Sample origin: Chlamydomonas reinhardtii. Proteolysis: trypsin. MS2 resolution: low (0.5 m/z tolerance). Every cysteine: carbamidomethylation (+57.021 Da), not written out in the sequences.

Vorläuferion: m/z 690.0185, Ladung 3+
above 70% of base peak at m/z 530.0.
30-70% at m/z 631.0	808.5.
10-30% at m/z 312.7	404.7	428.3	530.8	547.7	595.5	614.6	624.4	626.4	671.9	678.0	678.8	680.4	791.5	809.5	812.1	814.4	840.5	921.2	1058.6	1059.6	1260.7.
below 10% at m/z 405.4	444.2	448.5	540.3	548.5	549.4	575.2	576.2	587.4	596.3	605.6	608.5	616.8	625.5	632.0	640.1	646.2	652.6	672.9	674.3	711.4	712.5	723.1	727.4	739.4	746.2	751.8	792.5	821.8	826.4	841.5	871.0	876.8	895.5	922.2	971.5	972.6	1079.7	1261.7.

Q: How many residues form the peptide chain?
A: A total of 20 residues.

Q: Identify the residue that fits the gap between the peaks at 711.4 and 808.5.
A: Taking the difference yields 97.1, in agreement with proline (P), residue mass 97.1.

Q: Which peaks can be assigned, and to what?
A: [(428.3, "y4"), (624.4, "y6"), (312.7, "y6^2+"), (711.4, "y7"), (808.5, "y8"), (404.7, "y8^2+"), (895.5, "y9"), (448.5, "y9^2+"), (626.4, "b6"), (727.4, "b7"), (840.5, "b8"), (971.5, "b9"), (1058.6, "b10"), (530.0, "b10^2+"), (587.4, "b11^2+"), (1260.7, "b12"), (631.0, "b12^2+"), (723.1, "b14^2+"), (791.5, "y8-17"), (540.3, "y11-18^2+"), (812.1, "b16-18^2+"), (625.5, "y6 13C"), (792.5, "y8-17 13C"), (809.5, "y8 13C"), (841.5, "b8 13C"), (1059.6, "b10 13C"), (1261.7, "b12 13C")]

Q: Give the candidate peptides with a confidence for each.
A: LPNGMITIMSDSPSPVGPVR [0.99]

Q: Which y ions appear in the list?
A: y4, y6, y7, y8 and y9.